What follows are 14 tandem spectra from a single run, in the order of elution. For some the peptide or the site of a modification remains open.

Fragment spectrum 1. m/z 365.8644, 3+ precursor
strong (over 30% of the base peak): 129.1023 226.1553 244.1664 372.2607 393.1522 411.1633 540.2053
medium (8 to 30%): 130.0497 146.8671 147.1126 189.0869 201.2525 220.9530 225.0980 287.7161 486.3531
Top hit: HSEGEALKPK
Probability: 95%
Intensity explained: 78%
Backbone bonds with an ion: 6 of 9
Order taken from the database: H1-S2, E3-G4, A6-L7
Matched peaks: {"y1-H2O": 129.1023, "y2": 244.1664, "b5": 540.2053, "b4": 411.1633, "y3": 372.2607, "b4-H2O": 393.1522, "y2-H2O": 226.1553, "b2": 225.0980, "y1": 147.1126}

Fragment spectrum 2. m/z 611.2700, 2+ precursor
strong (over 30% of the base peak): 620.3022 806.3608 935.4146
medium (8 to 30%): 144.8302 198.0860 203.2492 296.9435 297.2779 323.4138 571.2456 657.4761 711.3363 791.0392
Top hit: ASGAEGEGETASR
Probability: 90%
Intensity explained: 58%
Backbone bonds with an ion: 3 of 12
Order taken from the database: A1-A4, G6-E7, G8-R13
Matched peaks: {"y8": 806.3608, "y9": 935.4146, "y6": 620.3022, "b3-H2O": 198.0860}

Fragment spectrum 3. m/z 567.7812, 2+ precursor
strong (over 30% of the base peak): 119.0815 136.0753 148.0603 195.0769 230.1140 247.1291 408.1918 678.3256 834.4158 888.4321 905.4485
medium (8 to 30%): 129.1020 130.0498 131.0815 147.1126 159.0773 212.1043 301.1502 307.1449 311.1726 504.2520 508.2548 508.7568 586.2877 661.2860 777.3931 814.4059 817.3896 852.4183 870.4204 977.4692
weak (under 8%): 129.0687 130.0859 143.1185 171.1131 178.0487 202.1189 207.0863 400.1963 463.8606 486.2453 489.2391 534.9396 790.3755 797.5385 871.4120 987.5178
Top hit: TQAGVGNVTC[Carbamidomethyl]K
Probability: 98%
Intensity explained: 50%
Backbone bonds with an ion: 7 of 10
Order taken from the database: T1-Q2, G6-V8
Matched peaks: {"y9": 905.4485, "b2": 230.1140, "y9-NH3": 888.4321, "y8": 834.4158, "y6": 678.3256, "y3": 408.1918, "y1-H2O": 129.1020, "y8-NH3": 817.3896, "y2": 307.1449, "b3": 301.1502, "y7": 777.3931, "y1": 147.1126, "b2-H2O": 212.1043, "y10-H2O^2+": 508.2548, "a2": 202.1189, "y1-NH3": 130.0859}

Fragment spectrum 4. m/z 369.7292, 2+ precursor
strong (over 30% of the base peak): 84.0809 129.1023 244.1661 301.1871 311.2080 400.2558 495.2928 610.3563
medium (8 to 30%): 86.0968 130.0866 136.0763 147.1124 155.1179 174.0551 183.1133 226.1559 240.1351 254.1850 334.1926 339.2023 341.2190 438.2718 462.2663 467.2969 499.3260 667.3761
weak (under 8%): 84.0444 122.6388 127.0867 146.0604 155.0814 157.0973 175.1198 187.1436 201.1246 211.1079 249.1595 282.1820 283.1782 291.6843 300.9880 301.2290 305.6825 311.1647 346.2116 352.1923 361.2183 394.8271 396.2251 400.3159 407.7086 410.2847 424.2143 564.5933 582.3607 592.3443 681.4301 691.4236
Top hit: KTAPPPK
Probability: 75%
Matched peaks: {"y1-H2O": 129.1023, "y6": 610.3563, "b3": 301.1871, "y2": 244.1661, "b5": 495.2928, "imm(K-NH3)": 84.0809, "y3": 341.2190, "y1": 147.1124, "a5": 467.2969, "y2-H2O": 226.1559, "y1-NH3": 130.0866, "y4": 438.2718, "y6^2+": 305.6825, "b6": 592.3443, "b3-H2O": 283.1782, "precursor-NH3^2+": 361.2183}

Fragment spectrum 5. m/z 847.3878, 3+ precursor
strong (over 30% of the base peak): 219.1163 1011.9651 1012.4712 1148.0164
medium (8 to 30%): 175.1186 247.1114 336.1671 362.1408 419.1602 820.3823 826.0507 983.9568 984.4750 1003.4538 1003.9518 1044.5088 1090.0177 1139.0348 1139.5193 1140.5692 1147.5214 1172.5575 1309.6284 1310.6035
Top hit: M[Oxidation]VDGVGGQQQSQHQQQEQQLDR
Probability: 90%
Intensity explained: 81%
Backbone bonds with an ion: 8 of 21
Order taken from the database: M1-V2, G6-Q12, Q15-D21
Matched peaks: {"y17^2+ M+1": 1012.4712, "a2": 219.1163, "y17^2+": 1011.9651, "y20^2+ M+1": 1148.0164, "y20^2+": 1147.5214, "b2": 247.1114, "y19^2+": 1090.0177, "y20-NH3^2+": 1139.0348, "b4": 419.1602, "b3": 362.1408, "y10": 1309.6284, "y9": 1172.5575, "y17-NH3^2+ M+1": 1003.9518, "y8": 1044.5088, "y1": 175.1186, "y17-NH3^2+": 1003.4538}

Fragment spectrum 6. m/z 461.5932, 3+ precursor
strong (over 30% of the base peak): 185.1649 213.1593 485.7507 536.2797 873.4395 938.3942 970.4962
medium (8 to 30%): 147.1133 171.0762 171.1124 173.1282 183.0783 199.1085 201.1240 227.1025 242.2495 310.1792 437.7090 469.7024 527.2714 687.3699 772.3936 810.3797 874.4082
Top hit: VLVTPTGEEGKPR
Probability: 90%
Intensity explained: 69%
Backbone bonds with an ion: 5 of 12
Order taken from the database: V1-L2, G7-R13
Matched peaks: {"y9^2+": 485.7507, "a2": 185.1649, "b2": 213.1593, "y10^2+": 536.2797, "y8": 873.4395, "y9": 970.4962, "internal TP": 199.1085, "y7": 772.3936, "y10-H2O^2+": 527.2714, "internal VT": 201.1240, "internal VT-CO": 173.1282, "internal TP-CO": 171.1124}

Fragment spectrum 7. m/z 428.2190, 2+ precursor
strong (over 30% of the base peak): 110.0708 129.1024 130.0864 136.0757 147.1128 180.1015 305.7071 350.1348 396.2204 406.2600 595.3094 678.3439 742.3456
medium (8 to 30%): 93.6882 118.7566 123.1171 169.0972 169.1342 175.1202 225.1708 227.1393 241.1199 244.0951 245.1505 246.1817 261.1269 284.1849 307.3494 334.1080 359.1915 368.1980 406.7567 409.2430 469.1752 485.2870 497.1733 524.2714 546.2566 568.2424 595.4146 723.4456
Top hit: IM[Oxidation]ADYVK
Probability: 98%
Intensity explained: 56%
Backbone bonds with an ion: 6 of 6
Order taken from the database: none
Matched peaks: {"y1": 147.1128, "y5": 595.3094, "y6": 742.3456, "y6-CH4SO": 678.3439, "y1-H2O": 129.1024, "imm(Y)": 136.0757, "internal ADY": 350.1348, "y1-NH3": 130.0864, "precursor-CH4SO^2+": 396.2204, "y3": 409.2430, "internal M[Oxidation]ADY": 497.1733, "b2": 261.1269, "y2": 246.1817, "y4": 524.2714, "internal M[Oxidation]AD": 334.1080, "b5-CH4SO": 546.2566}

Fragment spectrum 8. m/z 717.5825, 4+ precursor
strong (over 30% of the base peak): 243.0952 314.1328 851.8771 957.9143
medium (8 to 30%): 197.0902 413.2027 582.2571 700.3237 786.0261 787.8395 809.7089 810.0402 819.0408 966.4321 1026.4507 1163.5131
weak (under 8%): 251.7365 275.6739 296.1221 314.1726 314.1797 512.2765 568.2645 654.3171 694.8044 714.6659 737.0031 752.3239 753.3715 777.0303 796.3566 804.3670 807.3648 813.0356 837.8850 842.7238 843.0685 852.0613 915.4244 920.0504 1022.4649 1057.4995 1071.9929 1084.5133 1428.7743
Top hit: none found

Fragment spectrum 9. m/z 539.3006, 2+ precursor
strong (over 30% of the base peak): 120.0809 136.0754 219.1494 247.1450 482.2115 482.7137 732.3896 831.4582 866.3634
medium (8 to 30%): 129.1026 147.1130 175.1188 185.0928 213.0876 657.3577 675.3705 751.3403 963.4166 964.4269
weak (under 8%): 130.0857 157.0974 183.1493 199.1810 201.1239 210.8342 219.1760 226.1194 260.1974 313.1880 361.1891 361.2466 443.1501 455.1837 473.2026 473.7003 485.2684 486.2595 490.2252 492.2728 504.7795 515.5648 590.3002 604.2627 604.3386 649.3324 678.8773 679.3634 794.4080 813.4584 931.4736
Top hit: FVVGAGGETIK
Probability: 98%
Intensity explained: 49%
Backbone bonds with an ion: 6 of 10
Order taken from the database: F1-V2, A5-E8
Matched peaks: {"a2": 219.1494, "y9": 831.4582, "imm(F)": 120.0809, "y8": 732.3896, "b2": 247.1450, "y7-H2O": 657.3577, "y1": 147.1130, "y7": 675.3705, "y1-H2O": 129.1026, "internal VG": 157.0974, "y3": 361.2466, "y2": 260.1974, "y1-NH3": 130.0857}

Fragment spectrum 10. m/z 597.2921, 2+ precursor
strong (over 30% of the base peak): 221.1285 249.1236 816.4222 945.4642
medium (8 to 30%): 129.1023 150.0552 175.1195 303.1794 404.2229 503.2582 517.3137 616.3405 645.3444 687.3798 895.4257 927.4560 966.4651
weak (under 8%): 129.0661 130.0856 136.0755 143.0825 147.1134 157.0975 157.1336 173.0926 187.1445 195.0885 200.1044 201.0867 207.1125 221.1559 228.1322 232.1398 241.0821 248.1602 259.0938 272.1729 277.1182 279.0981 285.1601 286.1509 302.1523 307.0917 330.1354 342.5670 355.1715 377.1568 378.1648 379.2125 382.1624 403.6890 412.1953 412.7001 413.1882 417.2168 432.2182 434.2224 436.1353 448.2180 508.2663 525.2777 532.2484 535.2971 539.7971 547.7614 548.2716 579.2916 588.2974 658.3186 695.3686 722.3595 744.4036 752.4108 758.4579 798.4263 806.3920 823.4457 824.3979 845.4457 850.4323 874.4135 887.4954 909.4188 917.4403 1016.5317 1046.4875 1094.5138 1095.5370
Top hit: TFEEALAEQR
Probability: 99%
Intensity explained: 54%
Backbone bonds with an ion: 8 of 9
Order taken from the database: T1-F2
Matched peaks: {"a2": 221.1285, "y8": 945.4642, "y7": 816.4222, "b2": 249.1236, "y4": 503.2582, "y6": 687.3798, "y5": 616.3405, "y2": 303.1794, "y1": 175.1195, "y8-H2O": 927.4560, "internal FE": 277.1182, "y3": 432.2182, "b3": 378.1648, "internal EA": 201.0867, "internal EE": 259.0938, "y2-NH3": 286.1509, "internal EE-H2O": 241.0821, "internal EA-CO": 173.0926}

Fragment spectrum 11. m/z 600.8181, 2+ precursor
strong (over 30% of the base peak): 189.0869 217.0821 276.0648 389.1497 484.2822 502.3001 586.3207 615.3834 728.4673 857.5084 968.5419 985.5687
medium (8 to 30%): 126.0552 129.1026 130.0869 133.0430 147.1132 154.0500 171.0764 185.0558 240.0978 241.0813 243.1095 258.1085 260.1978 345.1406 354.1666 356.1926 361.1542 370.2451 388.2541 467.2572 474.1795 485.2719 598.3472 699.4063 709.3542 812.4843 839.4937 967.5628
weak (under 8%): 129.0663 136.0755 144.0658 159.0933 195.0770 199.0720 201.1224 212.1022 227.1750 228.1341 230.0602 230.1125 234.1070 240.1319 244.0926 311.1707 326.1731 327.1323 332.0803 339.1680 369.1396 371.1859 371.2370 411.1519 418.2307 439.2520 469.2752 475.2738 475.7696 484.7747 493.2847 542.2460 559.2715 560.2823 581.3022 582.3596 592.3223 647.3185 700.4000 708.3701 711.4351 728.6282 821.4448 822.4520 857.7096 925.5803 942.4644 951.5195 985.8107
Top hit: C[Carbamidomethyl]DILIPAAAEK
Probability: 85%
Intensity explained: 17%
Backbone bonds with an ion: 6 of 10
Order taken from the database: C1-D2, P6-A7, A8-E10
Matched peaks: {"y6": 586.3207, "b2": 276.0648, "b3": 389.1497, "y1": 147.1132, "y8": 812.4843, "y7": 699.4063, "y1-H2O": 129.1026, "y1-NH3": 130.0869, "a1": 133.0430, "a3": 361.1542, "y9": 925.5803, "y4": 418.2307}
Looks chimeric with: SEQELLNQLK, 2+, precursor 601.32. Ions: b2 217.0821, y2 260.1978, b3 345.1406, y3 388.2541, y4 502.3001, y5 615.3834, y6 728.4673, y7 857.5084, y8 985.5687

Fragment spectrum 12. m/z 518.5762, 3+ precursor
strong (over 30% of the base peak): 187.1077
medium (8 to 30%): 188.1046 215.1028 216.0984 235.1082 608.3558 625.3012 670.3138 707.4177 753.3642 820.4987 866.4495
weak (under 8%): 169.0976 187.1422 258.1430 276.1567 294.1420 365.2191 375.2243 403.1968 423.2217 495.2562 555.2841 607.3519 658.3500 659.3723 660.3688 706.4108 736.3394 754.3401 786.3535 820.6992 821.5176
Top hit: DVDDDKLQAMFEK
Probability: 95%
Intensity explained: 56%
Backbone bonds with an ion: 7 of 12
Order taken from the database: D1-V2, D5-K6, A9-M10, E12-K13
Matched peaks: {"a2": 187.1077, "y11^2+": 670.3138, "y7": 866.4495, "y6": 753.3642, "b2": 215.1028, "y5": 625.3012, "y2": 276.1567, "y3": 423.2217, "y9^2+": 555.2841, "y2-H2O": 258.1430, "y6-NH3": 736.3394}

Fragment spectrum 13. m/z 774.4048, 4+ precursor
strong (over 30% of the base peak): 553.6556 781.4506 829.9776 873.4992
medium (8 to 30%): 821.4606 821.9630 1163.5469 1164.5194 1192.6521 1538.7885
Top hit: VQQAHVAEADNWSPPQTPALWIRVPRQ
Probability: 60%
Matched peaks: {"y14^2+": 829.9776, "y14^3+": 553.6556, "y13^2+": 781.4506, "y15^2+": 873.4992, "b11": 1163.5469, "y14-NH3^2+ M+1": 821.9630, "y14-NH3^2+": 821.4606}

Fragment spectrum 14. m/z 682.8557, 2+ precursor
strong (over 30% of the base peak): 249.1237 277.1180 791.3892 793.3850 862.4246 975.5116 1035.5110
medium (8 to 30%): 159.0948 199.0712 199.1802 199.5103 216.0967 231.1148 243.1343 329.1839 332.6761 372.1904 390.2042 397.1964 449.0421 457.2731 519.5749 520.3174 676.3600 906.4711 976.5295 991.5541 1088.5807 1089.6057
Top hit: EFLLADSATELR
Probability: 90%
Intensity explained: 54%
Backbone bonds with an ion: 5 of 11
Order taken from the database: E1-F2, S7-R12
Matched peaks: {"y8": 862.4246, "y9": 975.5116, "a2": 249.1237, "b2": 277.1180, "y7": 791.3892, "internal EL": 243.1343, "y10": 1088.5807, "y6": 676.3600, "b3": 390.2042, "b3-H2O": 372.1904}

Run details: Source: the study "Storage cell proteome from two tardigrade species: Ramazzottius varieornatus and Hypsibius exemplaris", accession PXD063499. Organisms in this study: Ramazzottius varieornatus and Hypsibius exemplaris. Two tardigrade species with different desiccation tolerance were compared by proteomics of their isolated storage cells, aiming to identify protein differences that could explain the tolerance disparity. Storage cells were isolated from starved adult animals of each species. Conditions of this sample: material: storage cells; treatment: starved 48 h. The protease used was trypsin. Tandem mass spectra were obtained on Orbitrap Exploris 480 by means of HCD fragmentation.